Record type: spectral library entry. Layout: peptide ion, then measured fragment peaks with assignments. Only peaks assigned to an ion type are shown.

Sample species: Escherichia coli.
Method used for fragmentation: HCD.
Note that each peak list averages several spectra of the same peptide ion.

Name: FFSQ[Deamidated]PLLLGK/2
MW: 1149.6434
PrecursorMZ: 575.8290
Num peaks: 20
84.081 4 K-NH3 immonium
86.097 35 L/I immonium
120.081 100 F immonium
129.102 7 y1-H2O
147.113 4 y1
183.149 3 internal PL-CO
204.134 7 y2
211.144 6 internal PL
217.081 3 internal SQ[Deamidated]
267.149 41 a2
295.144 9 b2
317.218 8 y3
324.228 8 internal PLL
364.166 2 b3-H2O
427.220 3 internal SQ[Deamidated]PL
430.302 5 y4
437.312 2 internal PLLL
640.439 15 y6
856.513 13 y8
1003.580 2 y9
Match probability: 99%